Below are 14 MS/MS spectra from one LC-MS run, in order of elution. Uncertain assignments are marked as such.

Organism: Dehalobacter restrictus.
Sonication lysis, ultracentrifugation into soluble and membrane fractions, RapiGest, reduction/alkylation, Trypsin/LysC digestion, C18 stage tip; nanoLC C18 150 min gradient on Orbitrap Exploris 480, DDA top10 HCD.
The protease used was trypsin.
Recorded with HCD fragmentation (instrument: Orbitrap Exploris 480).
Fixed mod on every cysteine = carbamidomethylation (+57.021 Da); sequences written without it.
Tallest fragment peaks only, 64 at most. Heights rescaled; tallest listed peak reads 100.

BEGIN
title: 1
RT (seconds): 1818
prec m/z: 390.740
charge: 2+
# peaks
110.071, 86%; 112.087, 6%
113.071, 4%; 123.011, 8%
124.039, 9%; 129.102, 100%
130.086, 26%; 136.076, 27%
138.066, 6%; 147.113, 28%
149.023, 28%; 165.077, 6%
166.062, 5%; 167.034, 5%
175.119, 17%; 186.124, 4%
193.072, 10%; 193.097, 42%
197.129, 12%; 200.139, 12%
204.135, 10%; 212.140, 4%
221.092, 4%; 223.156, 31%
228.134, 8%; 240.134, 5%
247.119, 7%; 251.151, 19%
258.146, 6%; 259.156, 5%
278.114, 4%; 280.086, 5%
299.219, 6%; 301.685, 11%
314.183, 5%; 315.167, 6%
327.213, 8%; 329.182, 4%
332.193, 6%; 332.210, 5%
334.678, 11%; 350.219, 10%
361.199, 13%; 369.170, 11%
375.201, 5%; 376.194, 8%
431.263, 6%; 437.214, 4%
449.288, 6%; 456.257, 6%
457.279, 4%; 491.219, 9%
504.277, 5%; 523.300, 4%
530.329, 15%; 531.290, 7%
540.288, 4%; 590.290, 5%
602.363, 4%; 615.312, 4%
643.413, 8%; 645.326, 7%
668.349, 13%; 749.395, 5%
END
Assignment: HIVVQGK 99%
Intensity explained: 48%
Precursor neutral mass: 779.465 Da
Termini: one end was not made by the enzyme
What each peak is: 129.10 = y1-H2O | 110.07 = imm H | 223.16 = a2 | 147.11 = y1 | 130.09 = y1-NH3 | 251.15 = b2 | 530.33 = y5 | 204.14 = y2 | 350.22 = b3 | 643.41 = y6 | 449.29 = b4 | 431.26 = y4 | 315.17 = y3-NH3 | 332.19 = y3 | 314.18 = y3-H2O | 332.21 = b3-H2O | 186.12 = y2-H2O

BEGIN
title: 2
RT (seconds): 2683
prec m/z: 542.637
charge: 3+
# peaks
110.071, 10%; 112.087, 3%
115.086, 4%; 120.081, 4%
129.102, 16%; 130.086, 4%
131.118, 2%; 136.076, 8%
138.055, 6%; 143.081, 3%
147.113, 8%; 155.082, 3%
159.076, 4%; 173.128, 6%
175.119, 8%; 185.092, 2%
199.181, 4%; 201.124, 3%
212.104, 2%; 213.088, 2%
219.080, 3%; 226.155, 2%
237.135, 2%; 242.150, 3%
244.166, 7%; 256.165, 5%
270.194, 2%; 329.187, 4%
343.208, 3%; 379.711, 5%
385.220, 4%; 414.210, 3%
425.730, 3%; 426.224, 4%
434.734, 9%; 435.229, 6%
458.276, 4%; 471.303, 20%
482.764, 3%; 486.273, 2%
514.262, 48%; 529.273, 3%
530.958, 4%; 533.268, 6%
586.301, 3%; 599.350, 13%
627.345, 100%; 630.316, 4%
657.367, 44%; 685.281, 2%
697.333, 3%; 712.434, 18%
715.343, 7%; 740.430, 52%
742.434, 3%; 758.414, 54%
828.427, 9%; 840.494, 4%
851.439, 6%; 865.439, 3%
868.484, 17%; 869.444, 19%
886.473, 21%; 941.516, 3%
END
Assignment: RVEELLQTGEARPK 99%
Intensity explained: 76%
Precursor neutral mass: 1624.889 Da
Termini: one end was not made by the enzyme
What each peak is: 627.35 = b5 | 758.41 = y7 | 740.43 = b6 | 514.26 = b4 | 657.37 = y6 | 886.47 = y8 | 471.30 = y4 | 869.44 = y8-NH3 | 712.43 = a6 | 868.48 = b7 | 129.10 = y1-H2O | 599.35 = a5 | 434.73 = y8-H2O^2+ | 147.11 = y1 | 244.17 = y2 | 435.23 = y8-NH3^2+ | 379.71 = y7^2+ | 120.08 = b2-NH3^2+ | 159.08 = internal TG | 385.22 = b3 | 130.09 = y1-NH3 | 840.49 = a7 | 329.19 = y6^2+ | 242.15 = internal LQ | 414.21 = internal GEAR | 112.09 = imm R-NH3 | 226.16 = y2-H2O

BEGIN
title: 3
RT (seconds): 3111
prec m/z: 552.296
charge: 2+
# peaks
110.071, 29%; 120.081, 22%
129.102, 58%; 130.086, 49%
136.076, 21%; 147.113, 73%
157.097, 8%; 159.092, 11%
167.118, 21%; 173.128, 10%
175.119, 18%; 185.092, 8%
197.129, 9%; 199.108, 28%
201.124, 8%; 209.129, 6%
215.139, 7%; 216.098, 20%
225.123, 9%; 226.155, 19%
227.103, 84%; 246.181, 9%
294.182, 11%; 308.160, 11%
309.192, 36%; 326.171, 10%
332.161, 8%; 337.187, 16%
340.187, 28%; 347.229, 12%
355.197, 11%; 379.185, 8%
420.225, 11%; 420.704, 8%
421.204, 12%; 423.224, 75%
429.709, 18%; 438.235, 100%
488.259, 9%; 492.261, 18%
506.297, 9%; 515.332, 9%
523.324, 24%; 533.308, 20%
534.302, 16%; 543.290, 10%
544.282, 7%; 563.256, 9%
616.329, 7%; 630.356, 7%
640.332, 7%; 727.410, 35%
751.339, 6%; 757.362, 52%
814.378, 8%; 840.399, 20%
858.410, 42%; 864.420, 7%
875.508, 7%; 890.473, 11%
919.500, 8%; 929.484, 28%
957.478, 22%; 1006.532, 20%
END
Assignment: PSFRPGDTVK 99%
Intensity explained: 38%
Precursor neutral mass: 1102.577 Da
Termini: one end was not made by the enzyme
What each peak is: 147.11 = y1 | 129.10 = y1-H2O | 757.36 = b7 | 130.09 = y1-NH3 | 858.41 = b8 | 929.48 = a9 | 120.08 = imm F | 957.48 = b9 | 840.40 = b8-H2O | 1006.53 = y9 | 429.71 = b8^2+ | 347.23 = y3 | 543.29 = precursor-H2O^2+ | 488.26 = b4 | 246.18 = y2 | 157.10 = a2 | 420.70 = b8-H2O^2+ | 379.19 = b7^2+ | 185.09 = b2 | 919.50 = y8 | 332.16 = b3 | 616.33 = y6

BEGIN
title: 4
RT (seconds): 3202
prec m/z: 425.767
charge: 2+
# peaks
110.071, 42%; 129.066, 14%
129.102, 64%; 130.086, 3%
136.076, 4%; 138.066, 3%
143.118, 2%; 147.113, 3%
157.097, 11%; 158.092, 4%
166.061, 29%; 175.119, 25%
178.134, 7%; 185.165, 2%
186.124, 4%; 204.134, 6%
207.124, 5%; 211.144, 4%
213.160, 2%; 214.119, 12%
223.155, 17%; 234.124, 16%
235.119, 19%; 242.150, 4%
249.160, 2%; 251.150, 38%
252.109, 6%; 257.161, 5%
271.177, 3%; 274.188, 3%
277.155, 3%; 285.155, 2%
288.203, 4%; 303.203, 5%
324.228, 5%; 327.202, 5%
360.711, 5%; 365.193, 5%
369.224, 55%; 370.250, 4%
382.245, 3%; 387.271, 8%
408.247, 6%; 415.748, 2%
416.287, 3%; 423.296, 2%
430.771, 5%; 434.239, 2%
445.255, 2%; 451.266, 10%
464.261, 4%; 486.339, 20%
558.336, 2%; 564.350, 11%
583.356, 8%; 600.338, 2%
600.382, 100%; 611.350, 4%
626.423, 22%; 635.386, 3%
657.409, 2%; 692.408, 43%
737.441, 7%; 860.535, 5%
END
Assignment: LHNVLVR 99%
Intensity explained: 52%
Precursor neutral mass: 849.519 Da
Termini: one end was not made by the enzyme
What each peak is: 600.38 = y5 | 369.22 = y6^2+ | 110.07 = imm H | 251.15 = b2 | 175.12 = y1 | 486.34 = y4 | 223.16 = a2 | 214.12 = internal NV | 583.36 = y5-NH3 | 387.27 = y3 | 737.44 = y6 | 252.11 = internal HN | 360.71 = y6-NH3^2+ | 365.19 = b3 | 257.16 = y2-NH3 | 327.20 = internal NVL | 186.12 = internal NV-CO | 158.09 = y1-NH3 | 464.26 = b4 | 274.19 = y2 | 213.16 = internal VL | 185.17 = internal VL-CO

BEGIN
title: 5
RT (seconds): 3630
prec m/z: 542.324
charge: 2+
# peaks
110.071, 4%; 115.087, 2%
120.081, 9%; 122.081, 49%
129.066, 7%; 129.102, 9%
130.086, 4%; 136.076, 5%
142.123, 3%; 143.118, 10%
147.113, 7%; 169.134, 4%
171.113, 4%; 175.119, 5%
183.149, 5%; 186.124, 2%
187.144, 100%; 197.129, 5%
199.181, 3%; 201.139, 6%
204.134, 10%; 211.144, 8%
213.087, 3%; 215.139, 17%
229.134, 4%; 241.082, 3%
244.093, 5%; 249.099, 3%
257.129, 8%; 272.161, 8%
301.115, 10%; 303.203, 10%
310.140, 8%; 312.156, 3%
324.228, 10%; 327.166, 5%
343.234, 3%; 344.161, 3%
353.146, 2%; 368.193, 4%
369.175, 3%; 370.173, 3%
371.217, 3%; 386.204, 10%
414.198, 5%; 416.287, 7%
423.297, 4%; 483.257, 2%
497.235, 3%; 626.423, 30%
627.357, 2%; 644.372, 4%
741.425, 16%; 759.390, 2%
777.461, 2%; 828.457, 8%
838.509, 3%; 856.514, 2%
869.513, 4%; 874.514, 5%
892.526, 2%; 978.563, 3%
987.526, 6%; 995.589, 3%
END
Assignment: not identified
Precursor neutral mass: 1082.633 Da

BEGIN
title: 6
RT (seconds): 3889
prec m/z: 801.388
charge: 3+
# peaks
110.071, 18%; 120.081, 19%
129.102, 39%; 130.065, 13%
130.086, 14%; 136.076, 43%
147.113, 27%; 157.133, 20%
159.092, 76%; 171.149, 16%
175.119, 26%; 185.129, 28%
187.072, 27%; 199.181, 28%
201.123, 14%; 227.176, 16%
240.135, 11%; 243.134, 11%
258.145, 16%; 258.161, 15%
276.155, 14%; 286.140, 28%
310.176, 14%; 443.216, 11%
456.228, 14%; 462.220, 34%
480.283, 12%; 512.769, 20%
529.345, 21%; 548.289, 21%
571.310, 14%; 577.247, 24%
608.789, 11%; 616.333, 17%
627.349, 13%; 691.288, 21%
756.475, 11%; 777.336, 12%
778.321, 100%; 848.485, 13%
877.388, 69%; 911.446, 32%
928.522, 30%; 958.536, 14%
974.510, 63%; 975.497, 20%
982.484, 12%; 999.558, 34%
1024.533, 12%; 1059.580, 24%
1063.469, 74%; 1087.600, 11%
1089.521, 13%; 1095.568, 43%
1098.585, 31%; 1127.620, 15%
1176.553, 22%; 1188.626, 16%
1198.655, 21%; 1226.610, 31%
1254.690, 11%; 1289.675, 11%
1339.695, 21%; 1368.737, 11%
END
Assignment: LAEEKPDQLAMLWVSNN(+0.98)GEEK 98%
Intensity explained: 53%
Precursor neutral mass: 2401.142 Da
What each peak is: 778.32 = y7 | 159.09 = imm W | 1063.47 = y9 | 877.39 = y8 | 1095.57 = b10 | 129.10 = y1-H2O | 462.22 = y4 | 911.45 = b8 | 1226.61 = b11 | 185.13 = b2 | 147.11 = y1 | 187.07 = internal GE | 577.25 = y5 | 1176.55 = y10 | 1339.70 = b12 | 548.29 = b10^2+ | 691.29 = y6 | 512.77 = b9^2+ | 157.13 = a2 | 258.15 = y2-H2O | 456.23 = b8^2+ | 276.16 = y2 | 130.09 = y1-NH3 | 571.31 = b5 | 1024.53 = b9 | 443.22 = b4

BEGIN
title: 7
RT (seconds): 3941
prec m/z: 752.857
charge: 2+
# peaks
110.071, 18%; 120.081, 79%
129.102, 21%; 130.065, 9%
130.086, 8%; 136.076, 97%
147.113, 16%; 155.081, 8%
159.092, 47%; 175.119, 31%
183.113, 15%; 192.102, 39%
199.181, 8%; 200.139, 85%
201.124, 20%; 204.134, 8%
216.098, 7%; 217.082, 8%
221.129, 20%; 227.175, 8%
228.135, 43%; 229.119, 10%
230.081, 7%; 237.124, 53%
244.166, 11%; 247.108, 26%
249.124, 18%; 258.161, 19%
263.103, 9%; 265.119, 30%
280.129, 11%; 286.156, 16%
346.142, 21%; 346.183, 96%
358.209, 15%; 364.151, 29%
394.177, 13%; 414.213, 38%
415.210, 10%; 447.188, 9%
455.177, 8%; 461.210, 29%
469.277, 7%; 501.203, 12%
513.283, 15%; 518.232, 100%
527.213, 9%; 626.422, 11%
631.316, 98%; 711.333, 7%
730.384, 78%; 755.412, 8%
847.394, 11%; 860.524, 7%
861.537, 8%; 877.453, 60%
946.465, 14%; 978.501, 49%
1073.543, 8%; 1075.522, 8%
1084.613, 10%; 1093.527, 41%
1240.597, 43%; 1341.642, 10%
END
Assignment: YTFDTFVIGN(+0.98)GNR 98%
Intensity explained: 63%
Precursor neutral mass: 1503.699 Da
What each peak is: 518.23 = y5 | 631.32 = y6 | 136.08 = imm Y | 346.18 = y3 | 120.08 = imm F | 730.38 = y7 | 877.45 = y8 | 237.12 = a2 | 978.50 = y9 | 1240.60 = y11 | 1093.53 = y10 | 175.12 = y1 | 265.12 = b2 | 461.21 = y4 | 364.15 = internal TFD | 247.11 = b2-H2O | 346.14 = internal TFD-H2O | 221.13 = internal TF-CO | 249.12 = internal TF | 394.18 = b3-H2O | 501.20 = y5-NH3 | 1341.64 = y12 | 263.10 = internal FD | 527.21 = b4 | 1075.52 = y10-H2O | 217.08 = internal DT

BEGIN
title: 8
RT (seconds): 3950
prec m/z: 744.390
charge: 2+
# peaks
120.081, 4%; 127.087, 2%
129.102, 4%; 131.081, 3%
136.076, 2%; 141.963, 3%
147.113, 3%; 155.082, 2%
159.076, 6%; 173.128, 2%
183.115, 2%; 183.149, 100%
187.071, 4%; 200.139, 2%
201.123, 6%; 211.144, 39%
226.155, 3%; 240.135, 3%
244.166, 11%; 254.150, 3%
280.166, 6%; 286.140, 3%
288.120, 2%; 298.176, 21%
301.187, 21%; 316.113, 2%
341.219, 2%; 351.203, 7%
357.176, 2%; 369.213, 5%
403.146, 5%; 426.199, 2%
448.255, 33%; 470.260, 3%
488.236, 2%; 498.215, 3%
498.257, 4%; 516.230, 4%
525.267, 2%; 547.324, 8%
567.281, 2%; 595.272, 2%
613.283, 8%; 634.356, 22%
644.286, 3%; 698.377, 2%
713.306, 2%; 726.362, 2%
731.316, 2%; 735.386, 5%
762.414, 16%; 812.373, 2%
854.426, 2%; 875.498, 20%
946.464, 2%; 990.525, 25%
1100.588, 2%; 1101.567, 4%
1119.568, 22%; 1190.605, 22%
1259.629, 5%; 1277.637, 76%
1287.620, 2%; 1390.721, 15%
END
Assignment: PLSAEDLQSVFGPK 99%
Intensity explained: 92%
Precursor neutral mass: 1486.765 Da
What each peak is: 183.15 = a2 | 1277.64 = y12 | 211.14 = b2 | 448.26 = y4 | 990.53 = y9 | 1119.57 = y10 | 1190.61 = y11 | 634.36 = y6 | 298.18 = b3 | 301.19 = y3 | 875.50 = y8 | 762.41 = y7 | 1390.72 = y13 | 244.17 = y2 | 547.32 = y5 | 613.28 = b6 | 351.20 = b4-H2O | 280.17 = b3-H2O | 159.08 = internal SA | 201.12 = internal LS | 403.15 = internal SAED | 735.39 = precursor-H2O^2+ | 369.21 = b4 | 1259.63 = y12-H2O | 1101.57 = y10-H2O | 498.26 = b5 | 120.08 = imm F | 129.10 = y1-H2O | 147.11 = y1 | 131.08 = internal SA-CO | 226.16 = y2-H2O | 470.26 = a5 | 341.22 = a4 | 288.12 = internal SAE | 726.36 = b7 | 316.11 = internal AED | 595.27 = b6-H2O | 357.18 = internal DLQ | 155.08 = internal GP | 127.09 = internal GP-CO | 173.13 = internal LS-CO | 183.12 = internal LS-H2O | 854.43 = b8

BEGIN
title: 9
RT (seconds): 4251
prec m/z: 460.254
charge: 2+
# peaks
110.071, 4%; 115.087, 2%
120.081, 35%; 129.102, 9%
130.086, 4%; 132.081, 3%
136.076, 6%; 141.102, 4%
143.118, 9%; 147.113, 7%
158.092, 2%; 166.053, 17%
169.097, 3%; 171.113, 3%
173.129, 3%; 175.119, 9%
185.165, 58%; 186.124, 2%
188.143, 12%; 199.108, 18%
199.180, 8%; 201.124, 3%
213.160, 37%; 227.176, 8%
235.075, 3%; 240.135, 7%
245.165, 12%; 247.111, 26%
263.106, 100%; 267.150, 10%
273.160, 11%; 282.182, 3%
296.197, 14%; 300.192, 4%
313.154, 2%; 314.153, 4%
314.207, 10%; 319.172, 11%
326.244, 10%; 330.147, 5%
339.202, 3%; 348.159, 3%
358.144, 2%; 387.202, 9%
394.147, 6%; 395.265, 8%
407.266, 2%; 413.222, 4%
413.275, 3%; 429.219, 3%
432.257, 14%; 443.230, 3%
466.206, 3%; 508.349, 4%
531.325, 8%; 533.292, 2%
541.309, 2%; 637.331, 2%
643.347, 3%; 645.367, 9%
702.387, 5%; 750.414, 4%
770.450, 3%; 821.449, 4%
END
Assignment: IVILSMPM(+15.99) 90%
Intensity explained: 47%
Precursor neutral mass: 918.493 Da
Termini: one end was not made by the enzyme
What each peak is: 263.11 = y2 | 185.17 = a2 | 213.16 = b2 | 199.11 = y2-CH4SO | 166.05 = y1 | 296.20 = internal ILS-H2O | 326.24 = b3 | 314.21 = internal ILS | 394.15 = y3 | 330.15 = y3-CH4SO | 508.35 = b5-H2O | 643.35 = y6-CH4SO | 413.28 = internal VILS | 429.22 = internal LSMP

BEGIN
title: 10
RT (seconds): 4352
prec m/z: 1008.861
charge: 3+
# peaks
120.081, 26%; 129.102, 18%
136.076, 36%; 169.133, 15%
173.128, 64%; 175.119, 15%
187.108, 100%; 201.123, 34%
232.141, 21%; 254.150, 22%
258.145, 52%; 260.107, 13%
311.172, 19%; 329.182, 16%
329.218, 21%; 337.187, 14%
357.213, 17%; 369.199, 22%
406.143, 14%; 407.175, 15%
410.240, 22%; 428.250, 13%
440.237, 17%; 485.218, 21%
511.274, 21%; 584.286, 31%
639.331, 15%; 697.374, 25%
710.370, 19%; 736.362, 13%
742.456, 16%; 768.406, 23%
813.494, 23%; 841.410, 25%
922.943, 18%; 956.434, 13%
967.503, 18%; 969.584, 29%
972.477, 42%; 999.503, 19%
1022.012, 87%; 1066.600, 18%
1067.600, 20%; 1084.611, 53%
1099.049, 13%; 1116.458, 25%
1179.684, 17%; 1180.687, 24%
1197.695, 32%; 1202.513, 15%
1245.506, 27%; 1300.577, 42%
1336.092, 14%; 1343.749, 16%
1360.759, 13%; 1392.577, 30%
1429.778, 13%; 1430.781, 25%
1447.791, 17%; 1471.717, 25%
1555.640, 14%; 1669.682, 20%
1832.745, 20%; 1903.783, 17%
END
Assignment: GGEELELLHEHQVPFEVVPGVTSAIAVPA 85%
Intensity explained: 28%
Precursor neutral mass: 3023.561 Da
Termini: one end was not made by the enzyme
What each peak is: 187.11 = y2 | 1022.01 = b18^2+ | 258.15 = internal GVT | 972.48 = b17^2+ | 120.08 = imm F | 1471.72 = b13 | 1180.69 = y13 | 254.15 = internal VPG | 922.94 = b16^2+ | 357.21 = y4 | 1099.05 = b20^2+ | 736.36 = b13^2+

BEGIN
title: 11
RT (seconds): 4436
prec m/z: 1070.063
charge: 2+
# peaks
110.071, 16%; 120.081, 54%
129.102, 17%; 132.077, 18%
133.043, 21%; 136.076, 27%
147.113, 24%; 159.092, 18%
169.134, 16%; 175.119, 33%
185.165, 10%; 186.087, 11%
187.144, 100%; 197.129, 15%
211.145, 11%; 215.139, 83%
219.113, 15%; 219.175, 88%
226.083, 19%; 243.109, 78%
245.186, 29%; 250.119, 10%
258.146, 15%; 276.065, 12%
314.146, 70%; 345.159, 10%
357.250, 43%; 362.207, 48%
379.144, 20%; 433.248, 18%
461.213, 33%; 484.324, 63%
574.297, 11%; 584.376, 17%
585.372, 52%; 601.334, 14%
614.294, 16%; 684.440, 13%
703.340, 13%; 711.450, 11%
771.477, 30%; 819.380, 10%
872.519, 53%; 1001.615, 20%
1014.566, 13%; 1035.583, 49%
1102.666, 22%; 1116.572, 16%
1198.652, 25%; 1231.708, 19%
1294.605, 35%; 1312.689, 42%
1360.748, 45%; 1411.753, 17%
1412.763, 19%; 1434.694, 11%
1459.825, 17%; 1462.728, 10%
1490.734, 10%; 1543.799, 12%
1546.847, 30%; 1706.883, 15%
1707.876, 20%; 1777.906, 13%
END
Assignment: TIFACSVEETRPVFTGVLL 99%
Intensity explained: 39%
Precursor neutral mass: 2138.111 Da
Termini: one end was not made by the enzyme
What each peak is: 187.14 = a2 | 215.14 = b2 | 120.08 = imm F | 362.21 = b3 | 1360.75 = y12 | 1294.61 = b11 | 1546.85 = y14 | 245.19 = y2 | 1102.67 = y10 | 133.04 = imm C(cam) | 1707.88 = y15 isotope | 1001.62 = y9 | 379.14 = internal FAC | 1231.71 = y11 | 433.25 = b4 | 1459.83 = y13 | 197.13 = b2-H2O | 1706.88 = y15 | 258.15 = internal TGV | 601.33 = internal PVFTGV | 1777.91 = y16 | 1462.73 = a13 | 1490.73 = b13

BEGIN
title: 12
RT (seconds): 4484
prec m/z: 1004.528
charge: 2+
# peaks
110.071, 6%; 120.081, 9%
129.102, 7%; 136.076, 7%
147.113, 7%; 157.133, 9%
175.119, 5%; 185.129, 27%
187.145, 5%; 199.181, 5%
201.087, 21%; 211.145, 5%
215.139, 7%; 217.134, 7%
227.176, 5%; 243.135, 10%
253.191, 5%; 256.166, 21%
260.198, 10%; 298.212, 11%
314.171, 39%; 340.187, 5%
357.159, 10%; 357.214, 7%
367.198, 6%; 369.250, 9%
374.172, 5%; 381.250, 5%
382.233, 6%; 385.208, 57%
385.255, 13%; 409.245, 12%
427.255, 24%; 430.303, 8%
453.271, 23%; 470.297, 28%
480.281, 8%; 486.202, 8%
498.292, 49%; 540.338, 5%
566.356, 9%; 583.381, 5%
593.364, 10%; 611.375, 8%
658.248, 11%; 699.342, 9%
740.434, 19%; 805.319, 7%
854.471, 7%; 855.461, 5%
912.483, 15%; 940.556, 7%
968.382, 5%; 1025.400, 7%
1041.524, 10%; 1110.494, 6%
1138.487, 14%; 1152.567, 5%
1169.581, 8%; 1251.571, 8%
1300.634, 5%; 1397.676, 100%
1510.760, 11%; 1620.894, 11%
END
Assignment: ALAELLPMQEGDFYGILK 99%
Intensity explained: 78%
Precursor neutral mass: 2007.041 Da
Termini: one end was not made by the enzyme
What each peak is: 1397.68 = y12 | 385.21 = b4 | 498.29 = b5 | 314.17 = internal LAE | 470.30 = a5 | 185.13 = b2 | 427.26 = internal LAEL | 453.27 = internal ELLP | 201.09 = internal AE | 256.17 = b3 | 740.43 = y6 | 912.48 = y8 | 1510.76 = y13 | 658.25 = internal PMQEGD | 1041.52 = y9 | 357.16 = internal PMQ | 260.20 = y2 | 593.36 = y5 | 243.14 = internal EL | 157.13 = a2 | 699.34 = y12^2+ | 120.08 = imm F | 430.30 = y4 | 1169.58 = y10 | 480.28 = b5-H2O | 611.38 = b6 | 486.20 = internal PMQE | 357.21 = a4 | 129.10 = y1-H2O | 215.14 = internal EL-CO | 147.11 = y1 | 136.08 = imm Y | 367.20 = b4-H2O | 199.18 = internal LL-CO | 227.18 = internal LL | 583.38 = a6 | 1152.57 = y10-NH3 | 211.15 = internal LP | 855.46 = y7 | 1300.63 = y11

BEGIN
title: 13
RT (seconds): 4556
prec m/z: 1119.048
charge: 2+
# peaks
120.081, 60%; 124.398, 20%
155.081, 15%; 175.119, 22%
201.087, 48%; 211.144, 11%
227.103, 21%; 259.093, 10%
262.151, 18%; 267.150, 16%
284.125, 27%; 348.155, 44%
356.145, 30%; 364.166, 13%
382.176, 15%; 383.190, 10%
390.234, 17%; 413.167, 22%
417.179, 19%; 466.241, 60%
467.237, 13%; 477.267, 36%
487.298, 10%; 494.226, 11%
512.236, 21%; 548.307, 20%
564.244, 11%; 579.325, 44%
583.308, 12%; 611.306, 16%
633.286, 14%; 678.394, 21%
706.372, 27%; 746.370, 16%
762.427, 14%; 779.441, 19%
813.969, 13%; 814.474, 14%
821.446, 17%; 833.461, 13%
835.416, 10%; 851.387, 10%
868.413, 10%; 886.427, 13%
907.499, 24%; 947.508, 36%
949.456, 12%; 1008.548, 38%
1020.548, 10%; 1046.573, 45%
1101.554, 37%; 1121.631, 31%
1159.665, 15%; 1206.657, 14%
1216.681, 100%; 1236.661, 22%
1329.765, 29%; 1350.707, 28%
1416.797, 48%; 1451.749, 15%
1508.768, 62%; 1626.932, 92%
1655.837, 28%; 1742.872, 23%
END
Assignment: AEFFSFGTNDLTQTVLGFSR 99%
Intensity explained: 41%
Precursor neutral mass: 2236.081 Da
Termini: one end was not made by the enzyme
What each peak is: 1508.77 = y14 | 120.08 = imm F | 466.24 = y4 | 201.09 = b2 | 579.33 = y5 | 348.16 = b3 | 1008.55 = y9 | 1121.63 = y10 | 1350.71 = y12 | 1655.84 = y15 | 907.50 = y8 | 1742.87 = y16 | 175.12 = y1 | 1236.66 = y11 | 678.39 = y6 | 779.44 = y7 | 262.15 = y2 | 746.37 = y14-NH3^2+ | 1451.75 = y13 | 382.18 = internal FFS | 364.17 = internal FFS-H2O | 564.24 = b5-H2O

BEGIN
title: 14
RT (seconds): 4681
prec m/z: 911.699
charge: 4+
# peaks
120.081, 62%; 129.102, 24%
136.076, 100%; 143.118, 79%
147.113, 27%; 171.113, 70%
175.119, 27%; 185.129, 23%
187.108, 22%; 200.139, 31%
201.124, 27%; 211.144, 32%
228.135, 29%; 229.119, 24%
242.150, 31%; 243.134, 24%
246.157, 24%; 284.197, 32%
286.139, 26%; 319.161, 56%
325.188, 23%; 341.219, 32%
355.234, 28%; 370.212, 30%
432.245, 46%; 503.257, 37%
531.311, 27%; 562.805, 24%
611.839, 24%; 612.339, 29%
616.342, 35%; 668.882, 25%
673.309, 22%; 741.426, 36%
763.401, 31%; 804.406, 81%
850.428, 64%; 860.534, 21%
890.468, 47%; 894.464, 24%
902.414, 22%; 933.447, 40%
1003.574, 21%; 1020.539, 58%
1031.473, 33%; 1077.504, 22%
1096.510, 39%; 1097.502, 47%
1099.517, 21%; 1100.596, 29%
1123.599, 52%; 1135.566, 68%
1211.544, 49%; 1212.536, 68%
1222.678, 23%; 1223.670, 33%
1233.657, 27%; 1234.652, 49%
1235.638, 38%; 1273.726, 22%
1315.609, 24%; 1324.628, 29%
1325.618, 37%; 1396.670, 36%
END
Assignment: GILSYNELPLVSSDYN(+0.98)GNNASSIVDGLSTMVIGDK 60%; or GILSYNELPLVSSDYNGNN(+0.98)ASSIVDGLSTMVIGDK 10%; or GILSYNELPLVSSDYNGN(+0.98)NASSIVDGLSTMVIGDK 10%
Precursor neutral mass: 3642.767 Da
What each peak is, taking the likeliest candidate: 136.08 = imm Y | 143.12 = a2 | 171.11 = b2 | 1135.57 = y11 | 850.43 = y8 | 1020.54 = y10 | 319.16 = y3 | 890.47 = b8 | 432.25 = y4 | 284.20 = b3 | 763.40 = y7 | 1100.60 = b10 | 531.31 = y5 | 147.11 = y1 | 286.14 = internal DGL | 129.10 = y1-H2O